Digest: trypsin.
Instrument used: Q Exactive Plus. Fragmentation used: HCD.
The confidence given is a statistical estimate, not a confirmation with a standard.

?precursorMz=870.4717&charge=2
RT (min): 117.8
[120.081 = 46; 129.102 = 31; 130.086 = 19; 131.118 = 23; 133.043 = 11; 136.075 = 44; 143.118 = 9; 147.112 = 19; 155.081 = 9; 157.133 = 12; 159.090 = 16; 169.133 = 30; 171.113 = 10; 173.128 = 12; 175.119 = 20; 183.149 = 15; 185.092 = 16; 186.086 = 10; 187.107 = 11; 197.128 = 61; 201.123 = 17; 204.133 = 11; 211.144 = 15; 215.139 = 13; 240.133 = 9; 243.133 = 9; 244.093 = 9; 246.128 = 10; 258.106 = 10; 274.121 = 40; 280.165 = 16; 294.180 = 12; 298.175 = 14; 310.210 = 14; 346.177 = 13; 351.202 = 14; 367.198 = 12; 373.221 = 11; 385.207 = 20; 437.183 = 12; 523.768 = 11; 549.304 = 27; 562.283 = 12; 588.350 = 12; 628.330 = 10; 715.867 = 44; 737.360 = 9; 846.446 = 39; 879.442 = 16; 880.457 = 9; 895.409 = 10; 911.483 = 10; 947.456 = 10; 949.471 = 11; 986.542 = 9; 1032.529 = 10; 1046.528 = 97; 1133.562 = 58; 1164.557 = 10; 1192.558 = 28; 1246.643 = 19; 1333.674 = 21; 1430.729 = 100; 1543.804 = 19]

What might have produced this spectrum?
VPLPSLSPTMQ[+0.9840]AGTIAR (95%)

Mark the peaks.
[(175.119, "y1"), (588.350, "y6"), (949.471, "y9"), (1046.528, "y10"), (523.768, "y10²⁺"), (1133.562, "y11"), (1246.643, "y12"), (1333.674, "y13"), (1430.729, "y14"), (715.867, "y14²⁺"), (1543.804, "y15"), (197.128, "b2"), (310.210, "b3"), (169.133, "a2"), (258.106, "Q[+0.9840]AG internal"), (280.165, "LPS-H2O internal"), (298.175, "LPS internal"), (385.207, "PSLS internal")]

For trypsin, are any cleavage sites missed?
There are none.